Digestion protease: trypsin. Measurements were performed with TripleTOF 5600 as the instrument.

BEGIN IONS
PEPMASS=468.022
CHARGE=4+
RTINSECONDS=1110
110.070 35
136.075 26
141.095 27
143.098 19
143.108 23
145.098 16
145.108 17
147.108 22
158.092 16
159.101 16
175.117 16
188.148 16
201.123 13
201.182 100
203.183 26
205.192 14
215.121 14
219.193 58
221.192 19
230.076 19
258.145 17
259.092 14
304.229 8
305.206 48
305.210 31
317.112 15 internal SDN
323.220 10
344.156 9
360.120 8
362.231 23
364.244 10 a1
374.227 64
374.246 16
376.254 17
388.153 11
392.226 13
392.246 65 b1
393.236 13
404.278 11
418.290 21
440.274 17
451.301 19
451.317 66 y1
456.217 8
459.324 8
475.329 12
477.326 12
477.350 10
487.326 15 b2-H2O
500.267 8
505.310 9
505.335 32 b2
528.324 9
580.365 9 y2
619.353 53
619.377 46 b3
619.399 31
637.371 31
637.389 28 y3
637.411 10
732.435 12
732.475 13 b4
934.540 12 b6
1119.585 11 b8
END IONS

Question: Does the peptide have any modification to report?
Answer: Yes, it bears an iTRAQ 8-plex tag on the N-terminus and an iTRAQ 8-plex tag on K12.

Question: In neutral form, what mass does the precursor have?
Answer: (m/z − 1.00728) × 4 = 1868.059 Da.

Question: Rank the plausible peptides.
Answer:
  [iTRAQ8plex]-SLNLSDNALGEK[iTRAQ8plex] (0.99)

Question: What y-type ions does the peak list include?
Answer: y1, y2 and y3.

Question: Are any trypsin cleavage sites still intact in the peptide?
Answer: It has none.